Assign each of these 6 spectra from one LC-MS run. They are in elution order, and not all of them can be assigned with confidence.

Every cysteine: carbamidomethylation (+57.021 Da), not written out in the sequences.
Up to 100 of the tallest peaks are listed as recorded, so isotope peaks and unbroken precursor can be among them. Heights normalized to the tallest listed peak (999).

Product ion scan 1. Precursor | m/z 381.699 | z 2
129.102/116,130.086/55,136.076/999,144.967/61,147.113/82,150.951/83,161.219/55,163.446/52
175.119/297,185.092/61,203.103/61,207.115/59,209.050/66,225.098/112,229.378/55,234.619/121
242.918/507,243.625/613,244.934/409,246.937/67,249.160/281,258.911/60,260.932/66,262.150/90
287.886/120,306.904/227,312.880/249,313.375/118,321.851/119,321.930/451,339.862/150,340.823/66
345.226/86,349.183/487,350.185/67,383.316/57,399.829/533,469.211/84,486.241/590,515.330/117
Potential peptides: no confident match

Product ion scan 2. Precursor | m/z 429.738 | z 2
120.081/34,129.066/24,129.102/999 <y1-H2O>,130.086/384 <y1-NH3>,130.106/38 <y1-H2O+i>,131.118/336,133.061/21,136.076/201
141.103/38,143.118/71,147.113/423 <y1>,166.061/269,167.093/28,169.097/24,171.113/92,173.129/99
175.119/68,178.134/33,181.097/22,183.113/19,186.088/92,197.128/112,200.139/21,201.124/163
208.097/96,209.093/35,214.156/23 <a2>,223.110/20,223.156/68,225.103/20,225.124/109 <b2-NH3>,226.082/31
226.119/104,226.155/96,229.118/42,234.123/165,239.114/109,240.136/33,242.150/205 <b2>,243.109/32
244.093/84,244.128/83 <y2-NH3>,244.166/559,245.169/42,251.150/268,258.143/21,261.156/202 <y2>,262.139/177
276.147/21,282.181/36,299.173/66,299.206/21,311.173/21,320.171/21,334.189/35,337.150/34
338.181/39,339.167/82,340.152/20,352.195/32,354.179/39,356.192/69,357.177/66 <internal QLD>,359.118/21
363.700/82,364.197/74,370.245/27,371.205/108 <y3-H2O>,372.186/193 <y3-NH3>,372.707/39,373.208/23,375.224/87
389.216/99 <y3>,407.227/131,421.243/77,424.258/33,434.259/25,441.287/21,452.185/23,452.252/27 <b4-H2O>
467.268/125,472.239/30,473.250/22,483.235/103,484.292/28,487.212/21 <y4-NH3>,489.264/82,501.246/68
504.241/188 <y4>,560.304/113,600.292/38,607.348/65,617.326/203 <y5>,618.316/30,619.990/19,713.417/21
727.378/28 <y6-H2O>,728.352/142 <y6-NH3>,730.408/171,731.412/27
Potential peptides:
1. LQLDQNK: 90%
PTMs: none; Protein: SIMPL domain-containing protein (TDE_1796, Q73LN0)
Likely co-fragmented peptide: KGLANLDK (2+), giving 262.14 y2; 299.21 b3; 370.25 b4; 375.22 y3; 484.29 b5; 489.26 y4; 560.30 y5; 730.41 y7

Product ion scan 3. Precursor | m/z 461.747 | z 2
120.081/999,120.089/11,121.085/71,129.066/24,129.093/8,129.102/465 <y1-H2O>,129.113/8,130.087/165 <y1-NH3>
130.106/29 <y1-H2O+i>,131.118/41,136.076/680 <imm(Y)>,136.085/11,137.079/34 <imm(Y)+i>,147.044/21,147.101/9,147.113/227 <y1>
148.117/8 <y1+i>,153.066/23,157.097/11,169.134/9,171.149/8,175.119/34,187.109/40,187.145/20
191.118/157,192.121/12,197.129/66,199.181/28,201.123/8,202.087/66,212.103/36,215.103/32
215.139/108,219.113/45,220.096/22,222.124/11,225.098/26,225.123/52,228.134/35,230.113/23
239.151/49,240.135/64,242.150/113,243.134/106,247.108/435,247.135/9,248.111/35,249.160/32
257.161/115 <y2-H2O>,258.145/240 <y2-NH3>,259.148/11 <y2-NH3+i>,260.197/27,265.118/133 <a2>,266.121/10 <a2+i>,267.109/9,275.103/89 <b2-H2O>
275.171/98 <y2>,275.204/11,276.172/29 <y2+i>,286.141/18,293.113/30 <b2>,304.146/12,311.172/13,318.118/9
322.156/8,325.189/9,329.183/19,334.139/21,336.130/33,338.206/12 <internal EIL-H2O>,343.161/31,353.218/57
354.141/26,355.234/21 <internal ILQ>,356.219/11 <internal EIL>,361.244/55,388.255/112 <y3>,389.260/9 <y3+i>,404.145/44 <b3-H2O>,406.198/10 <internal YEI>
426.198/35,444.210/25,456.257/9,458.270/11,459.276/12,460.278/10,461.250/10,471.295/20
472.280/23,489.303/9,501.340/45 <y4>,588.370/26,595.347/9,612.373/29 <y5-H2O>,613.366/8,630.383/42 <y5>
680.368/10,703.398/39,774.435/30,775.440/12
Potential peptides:
1. EYEILQK: 95%
PTMs: none; Protein: C4-type zinc ribbon domain-containing protein (TDE_1347, Q73N09)

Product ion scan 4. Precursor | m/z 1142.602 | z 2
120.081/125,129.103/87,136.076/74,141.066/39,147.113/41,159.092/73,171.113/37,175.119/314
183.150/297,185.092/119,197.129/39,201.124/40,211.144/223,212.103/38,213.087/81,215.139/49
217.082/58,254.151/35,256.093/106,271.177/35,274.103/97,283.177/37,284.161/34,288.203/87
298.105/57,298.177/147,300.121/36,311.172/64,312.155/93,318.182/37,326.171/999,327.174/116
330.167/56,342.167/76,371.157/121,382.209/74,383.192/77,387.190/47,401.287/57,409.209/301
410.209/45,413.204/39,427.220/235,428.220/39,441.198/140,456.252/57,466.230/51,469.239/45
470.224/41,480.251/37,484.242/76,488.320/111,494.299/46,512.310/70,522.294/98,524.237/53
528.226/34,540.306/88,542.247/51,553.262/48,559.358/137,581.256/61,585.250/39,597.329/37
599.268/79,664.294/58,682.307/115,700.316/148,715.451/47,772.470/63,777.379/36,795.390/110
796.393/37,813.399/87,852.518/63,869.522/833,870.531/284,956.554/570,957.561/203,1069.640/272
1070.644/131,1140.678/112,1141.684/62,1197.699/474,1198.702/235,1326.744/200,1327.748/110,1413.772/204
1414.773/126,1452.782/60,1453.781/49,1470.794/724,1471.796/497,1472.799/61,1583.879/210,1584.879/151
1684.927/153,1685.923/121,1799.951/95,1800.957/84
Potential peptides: unknown

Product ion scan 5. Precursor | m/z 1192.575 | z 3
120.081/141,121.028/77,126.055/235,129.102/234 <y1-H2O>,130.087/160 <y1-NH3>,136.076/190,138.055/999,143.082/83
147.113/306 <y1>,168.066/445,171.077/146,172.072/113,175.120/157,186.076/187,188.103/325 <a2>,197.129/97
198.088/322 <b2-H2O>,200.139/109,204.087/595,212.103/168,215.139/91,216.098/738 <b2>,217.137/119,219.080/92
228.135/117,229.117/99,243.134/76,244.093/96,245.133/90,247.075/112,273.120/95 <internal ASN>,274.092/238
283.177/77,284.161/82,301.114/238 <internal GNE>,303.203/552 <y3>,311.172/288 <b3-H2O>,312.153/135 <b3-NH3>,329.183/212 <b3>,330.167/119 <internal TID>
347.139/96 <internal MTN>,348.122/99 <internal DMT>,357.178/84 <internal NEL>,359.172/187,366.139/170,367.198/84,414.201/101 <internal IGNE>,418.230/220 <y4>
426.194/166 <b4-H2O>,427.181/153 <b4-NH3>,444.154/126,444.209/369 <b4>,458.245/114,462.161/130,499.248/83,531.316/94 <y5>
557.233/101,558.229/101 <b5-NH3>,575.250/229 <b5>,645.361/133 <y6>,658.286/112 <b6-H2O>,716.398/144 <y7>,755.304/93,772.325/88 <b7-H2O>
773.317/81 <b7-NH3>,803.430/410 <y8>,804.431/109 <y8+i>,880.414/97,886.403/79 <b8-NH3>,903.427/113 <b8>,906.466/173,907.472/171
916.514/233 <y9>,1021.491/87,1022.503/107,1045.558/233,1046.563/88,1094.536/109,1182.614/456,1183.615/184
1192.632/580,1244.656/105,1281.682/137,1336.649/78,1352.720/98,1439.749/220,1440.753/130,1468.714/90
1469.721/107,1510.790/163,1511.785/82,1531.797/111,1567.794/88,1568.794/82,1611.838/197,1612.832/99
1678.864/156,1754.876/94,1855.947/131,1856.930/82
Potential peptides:
1. NTIDMTNIGNELASNM(ox)TETASAVHQISANIDGVK: 90%
PTMs: oxidation on M16; Protein: Methyl-accepting chemotaxis protein (TDE_2549, Q73JZ0)

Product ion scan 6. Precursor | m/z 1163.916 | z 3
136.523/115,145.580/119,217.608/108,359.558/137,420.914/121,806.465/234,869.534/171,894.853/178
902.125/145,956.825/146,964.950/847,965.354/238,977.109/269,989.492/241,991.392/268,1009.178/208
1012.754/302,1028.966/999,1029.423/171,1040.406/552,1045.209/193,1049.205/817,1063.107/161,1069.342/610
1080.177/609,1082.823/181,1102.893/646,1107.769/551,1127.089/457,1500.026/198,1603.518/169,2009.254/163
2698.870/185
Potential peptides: not identified

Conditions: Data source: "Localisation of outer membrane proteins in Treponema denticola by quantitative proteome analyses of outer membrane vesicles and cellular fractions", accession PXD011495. Taxon: Treponema denticola ATCC 35405. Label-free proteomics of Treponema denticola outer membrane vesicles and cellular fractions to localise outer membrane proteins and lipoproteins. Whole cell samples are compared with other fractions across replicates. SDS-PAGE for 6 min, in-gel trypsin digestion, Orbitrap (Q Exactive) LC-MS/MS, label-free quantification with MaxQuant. Experimental condition: strain: ATCC 35405. Digestion enzyme: trypsin. The measurements used Q Exactive as the mass spectrometer and HCD for fragmentation.